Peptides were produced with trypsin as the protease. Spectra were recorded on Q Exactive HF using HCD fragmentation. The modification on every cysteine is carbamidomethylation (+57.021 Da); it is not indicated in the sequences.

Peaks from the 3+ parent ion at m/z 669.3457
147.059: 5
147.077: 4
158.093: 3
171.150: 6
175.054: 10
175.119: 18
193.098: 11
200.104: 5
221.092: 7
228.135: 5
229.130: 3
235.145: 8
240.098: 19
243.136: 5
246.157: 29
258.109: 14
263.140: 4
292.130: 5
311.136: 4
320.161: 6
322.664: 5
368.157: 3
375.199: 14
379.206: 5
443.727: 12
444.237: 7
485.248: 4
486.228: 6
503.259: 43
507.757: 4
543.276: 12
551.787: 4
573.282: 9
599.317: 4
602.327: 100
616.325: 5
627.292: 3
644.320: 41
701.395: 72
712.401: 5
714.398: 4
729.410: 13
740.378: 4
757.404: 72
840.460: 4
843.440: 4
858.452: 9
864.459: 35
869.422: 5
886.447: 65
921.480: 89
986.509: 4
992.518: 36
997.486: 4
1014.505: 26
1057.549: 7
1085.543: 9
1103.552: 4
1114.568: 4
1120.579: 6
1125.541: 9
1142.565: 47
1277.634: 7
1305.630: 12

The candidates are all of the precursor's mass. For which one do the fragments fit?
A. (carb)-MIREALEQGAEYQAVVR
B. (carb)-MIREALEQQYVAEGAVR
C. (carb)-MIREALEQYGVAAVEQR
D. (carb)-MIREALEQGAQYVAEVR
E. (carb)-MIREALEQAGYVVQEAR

Candidate E. b and y ions with a match: 16 for A, 19 for B, 15 for C, 16 for D and 25 for E.

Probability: 90%
Fragment annotation:
* 602.327 = y5
* 921.480 = y8
* 701.395 = y6
* 757.404 = b6
* 886.447 = b7
* 1142.565 = b10
* 503.259 = y4
* 644.320 = b5
* 992.518 = y9
* 864.459 = y7
* 246.157 = y2
* 1014.505 = b8
* 240.098 = int EQ-18
* 175.119 = y1
* 375.199 = y3
* 258.109 = int EQ
* 729.410 = a6
* 443.727 = b7(2+)
* 1305.630 = b11
* 543.276 = b9(2+)
* 193.098 = int GY-28
* 175.054 = b1
* 1125.541 = b10-17
* 858.452 = a7
* 573.282 = b4
* 1085.543 = b9
* 235.145 = int YV-28
* 444.237 = b3
* 1277.634 = a11
* 1057.549 = a9
* 221.092 = int GY
* 320.161 = int GYV
* 1120.579 = y10
* 486.228 = y4-17
* 292.130 = int AGY
* 200.104 = int QA
* 322.664 = b5(2+)
* 243.136 = int LE
* 379.206 = b6(2+)
* 616.325 = a5
* 869.422 = b7-17
* 228.135 = int VQ
* 147.059 = a1
* 1103.552 = y10-17
* 263.140 = int YV
* 507.757 = b8(2+)
* 551.787 = y10-18(2+)
* 485.248 = y4-18
* 997.486 = b8-17
* 1114.568 = a10
* 986.509 = a8
* 740.378 = b6-17
* 627.292 = b5-17
* 158.093 = y1-17
* 229.130 = y2-17